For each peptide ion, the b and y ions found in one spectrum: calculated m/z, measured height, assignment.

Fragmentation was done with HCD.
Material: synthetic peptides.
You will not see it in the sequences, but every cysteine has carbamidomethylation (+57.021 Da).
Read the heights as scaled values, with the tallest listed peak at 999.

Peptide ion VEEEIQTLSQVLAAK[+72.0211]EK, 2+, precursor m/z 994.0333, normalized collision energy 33
147.113 106 y1
229.118 839 b2
276.155 177 y2
358.161 599 b3
476.271 594 y3
487.203 663 b4
547.309 541 y4
600.288 145 b5
618.346 752 y5
728.346 84 b6
731.430 616 y6
830.498 285 y7
958.557 178 y8
1045.589 999 y9
1158.673 376 y10
1259.721 665 y11
1387.779 566 y12
1500.863 184 y13

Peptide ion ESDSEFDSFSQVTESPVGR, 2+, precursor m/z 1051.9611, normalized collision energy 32
175.119 660 y1
217.082 379 b2
232.140 307 y2
331.209 74 y3
332.109 230 b3
419.141 75 b4
428.262 956 y4
515.294 697 y5
548.183 101 b5
644.336 360 y6
647.325 74 y12++
695.252 119 b6
704.839 82 y13++
745.384 999 y7
810.279 84 b7
844.452 460 y8
897.311 95 b8
972.511 373 y9
1044.379 29 b9
1059.543 562 y10
1131.411 12 b10
1206.611 260 y11
1293.643 318 y12
1408.670 274 y13
1555.739 111 y14
1684.781 26 y15

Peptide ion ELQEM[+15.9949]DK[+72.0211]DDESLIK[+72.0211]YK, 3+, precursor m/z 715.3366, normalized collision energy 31
147.113 315 y1
243.134 151 b2
310.176 581 y2
368.734 22 y5++
371.193 102 b3
412.250 11 y6++
476.771 13 y7++
481.710 7 b7++
500.235 67 b4
510.292 999 y3
539.224 14 b8++
591.798 6 y9++
596.737 15 b9++
623.376 907 y4
647.271 107 b5
691.856 3 y10++
704.775 2 b11++
736.460 352 y5
749.370 10 y11++
761.317 47 b12++
762.297 61 b6
823.492 574 y6
952.535 168 y7
962.414 97 b7
999.448 10 b15++
1067.562 99 y8
1077.440 51 b8
1182.589 128 y9
1192.467 18 b9
1321.510 4 b10
1382.705 10 y10
1408.542 13 b11
1644.767 3 y12

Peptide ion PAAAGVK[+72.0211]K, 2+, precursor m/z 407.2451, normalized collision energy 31
147.113 246 y1
169.097 941 b2
240.134 330 b3
287.682 6 y5++
311.171 115 b4
323.200 15 y6++
334.192 14 b7++
347.229 545 y2
358.719 9 y7++
368.193 82 b5
467.261 49 b6
503.319 325 y4
574.356 381 y5
645.393 999 y6
667.377 44 b7
716.430 879 y7

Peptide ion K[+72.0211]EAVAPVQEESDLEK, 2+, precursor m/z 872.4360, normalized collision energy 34
147.113 76 y1
276.155 50 y2
330.166 503 b2
389.239 50 y3
401.203 999 b3
500.271 133 b4
504.266 41 y4
571.309 32 b5
587.285 29 y10++
591.298 123 y5
720.341 117 y6
849.384 71 y7
977.442 84 y8
1076.511 49 y9
1173.563 620 y10
1244.600 382 y11
1343.669 77 y12
1414.706 129 y13
1543.749 30 y14

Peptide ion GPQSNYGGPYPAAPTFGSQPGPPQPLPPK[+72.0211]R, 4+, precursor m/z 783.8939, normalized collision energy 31
155.081 190 b2
175.119 699 y1
283.140 71 b3
285.174 115 y4++
341.716 24 y5++
375.235 43 y2
390.242 64 y6++
472.288 161 y3
484.215 36 b5
502.798 62 y8++
551.324 573 y9++
569.341 999 y4
579.835 15 y10++
628.362 366 y11++
647.278 126 b6
672.362 40 y19+++
704.300 15 b7
761.321 87 b8
779.477 378 y6
810.425 6 y23+++
907.536 19 y7
937.002 83 y17++
972.521 48 y18++
993.498 15 y28+++
1004.589 260 y8
1021.437 141 b10
1101.641 106 y9
1118.490 40 b11
1189.527 73 b12
1255.716 66 y11
1260.564 65 b13
1527.828 24 y14
1877.845 22 b19

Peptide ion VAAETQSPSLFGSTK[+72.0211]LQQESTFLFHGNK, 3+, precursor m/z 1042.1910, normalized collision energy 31
147.113 106 y1
171.113 701 b2
242.150 486 b3
261.156 60 y2
318.177 245 y3
371.193 384 b4
455.236 362 y4
472.240 131 b5
600.299 103 b6
602.305 205 y5
654.323 30 y11++
687.331 225 b7
715.389 180 y6
718.352 39 y12++
774.894 43 y13++
784.384 53 b8
862.457 169 y7
871.416 16 b9
874.952 39 y14++
963.505 44 y8
968.992 71 y16++
984.500 57 b10
997.503 97 y17++
1038.018 15 b19++
1050.537 228 y9
1071.037 148 y18++
1127.579 73 y19++
1131.568 85 b11
1171.095 6 y20++
1179.579 144 y10
1188.589 19 b12
1205.592 32 b22++
1219.621 999 y21++
1263.137 576 y22++
1275.622 19 b13
1307.638 167 y11
1327.167 103 y23++
1335.668 6 b24++
1376.669 19 b14
1377.690 118 y24++
1432.709 6 b26++
1435.696 158 y12
1477.730 95 y26++
1548.781 115 y13
1748.897 31 y14
1936.976 23 y16
1993.998 41 y17

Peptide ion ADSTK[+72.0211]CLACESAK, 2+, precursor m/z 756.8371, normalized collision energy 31
147.113 706 y1
187.071 999 b2
218.150 938 y2
274.103 613 b3
305.182 902 y3
375.151 73 b4
434.225 548 y4
575.267 154 b5
665.292 13 y6
721.319 26 y12++
735.298 24 b6
1326.603 8 y11
1441.630 256 y12

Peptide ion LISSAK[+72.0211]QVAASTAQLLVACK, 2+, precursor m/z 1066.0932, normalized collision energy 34
147.113 999 y1
227.175 801 b2
314.207 844 b3
615.340 316 b12++

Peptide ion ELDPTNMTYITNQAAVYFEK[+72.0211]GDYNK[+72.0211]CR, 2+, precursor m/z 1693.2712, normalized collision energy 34
175.119 999 y1
801.345 562 b7
902.392 468 b8
1065.456 440 b9

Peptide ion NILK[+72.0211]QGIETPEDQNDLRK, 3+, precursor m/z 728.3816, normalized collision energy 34
147.113 75 y1
228.134 559 b2
303.214 40 y2
341.218 208 b3
416.298 247 y3
531.325 32 y4
541.334 55 b4
557.778 373 y9++
608.302 120 y10++
645.368 50 y5
672.823 44 y11++
726.414 39 b6
729.365 26 y12++
757.876 175 y13++
773.426 204 y6
821.905 55 y14++
888.453 152 y7
921.963 149 y15++
978.505 110 y16++
1017.496 80 y8
1114.549 999 y9
1215.596 312 y10
1344.639 299 y11
1457.723 62 y12
1514.745 195 y13
1642.803 41 y14

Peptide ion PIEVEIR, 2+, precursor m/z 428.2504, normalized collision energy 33
175.119 483 y1
211.144 186 b2
288.203 433 y2
323.182 77 y5++
340.187 83 b3
417.246 83 y3
516.314 311 y4
645.357 999 y5
758.441 849 y6

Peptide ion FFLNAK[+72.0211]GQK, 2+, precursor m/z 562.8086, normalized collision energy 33
147.113 94 y1
275.171 35 y2
295.144 397 b2
332.193 271 y3
408.228 28 b3
415.740 29 y7++
489.274 13 y8++
532.309 206 y4
593.308 10 b5
603.346 286 y5
717.389 640 y6
830.473 999 y7
977.541 201 y8

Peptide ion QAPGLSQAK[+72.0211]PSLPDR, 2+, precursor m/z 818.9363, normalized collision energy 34
175.119 344 y1
200.103 89 b2
387.199 205 y3
554.293 85 b6
684.367 999 y6
719.388 170 y13++
884.484 131 y7
955.521 167 y8
1083.579 170 y9
1170.611 389 y10
1437.770 306 y13